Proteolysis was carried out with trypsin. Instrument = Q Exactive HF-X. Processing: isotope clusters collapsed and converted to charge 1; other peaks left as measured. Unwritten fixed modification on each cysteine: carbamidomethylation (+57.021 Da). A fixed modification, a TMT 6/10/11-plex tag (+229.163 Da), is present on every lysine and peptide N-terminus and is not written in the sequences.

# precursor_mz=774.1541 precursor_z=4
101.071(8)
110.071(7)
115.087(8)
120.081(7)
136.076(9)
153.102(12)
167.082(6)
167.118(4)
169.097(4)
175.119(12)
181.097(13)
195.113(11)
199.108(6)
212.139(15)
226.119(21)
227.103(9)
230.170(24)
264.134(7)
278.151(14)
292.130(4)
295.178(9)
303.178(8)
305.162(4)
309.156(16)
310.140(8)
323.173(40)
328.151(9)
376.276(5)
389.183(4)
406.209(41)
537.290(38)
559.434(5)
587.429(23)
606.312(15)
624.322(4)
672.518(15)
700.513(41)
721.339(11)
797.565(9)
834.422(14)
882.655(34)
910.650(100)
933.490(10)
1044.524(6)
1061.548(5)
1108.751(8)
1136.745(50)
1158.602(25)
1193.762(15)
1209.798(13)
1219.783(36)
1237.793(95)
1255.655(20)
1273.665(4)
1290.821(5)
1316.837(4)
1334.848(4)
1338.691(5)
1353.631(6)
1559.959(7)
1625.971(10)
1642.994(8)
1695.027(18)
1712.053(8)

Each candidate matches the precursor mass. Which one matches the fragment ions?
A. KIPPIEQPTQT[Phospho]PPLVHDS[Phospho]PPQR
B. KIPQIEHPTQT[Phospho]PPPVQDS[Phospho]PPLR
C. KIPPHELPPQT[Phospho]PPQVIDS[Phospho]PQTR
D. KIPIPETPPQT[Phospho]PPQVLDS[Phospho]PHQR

Select D (KIPIPETPPQT[Phospho]PPQVLDS[Phospho]PHQR).

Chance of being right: 99%
Assignments:
101.071  imm Q
110.071  imm H
167.118  int. PP-CO
175.119  y1
181.097  int. TP-H2O
195.113  int. PP
199.108  int. TP
226.119  int. PQ
227.103  int. PE
230.170  whole tag
303.178  y2
310.140  int. PET-H2O
323.173  int. PPQ
328.151  int. PET
537.290  y4
559.434  a1
587.429  b1
606.312  y5-H3PO4
672.518  a2
700.513  b2
721.339  y6-H3PO4
797.565  b3
834.422  y7-H3PO4
882.655  a4
910.650  b4
933.490  y8-H3PO4
1061.548  y9-H3PO4
1108.751  a6
1136.745  b6
1158.602  y10-H3PO4
1209.798  a7
1219.783  b7-H2O
1237.793  b7
1255.655  y11-H3PO4
1316.837  b8-H2O
1334.848  b8
1353.631  y11
1559.959  b10
1642.994  b11-H3PO4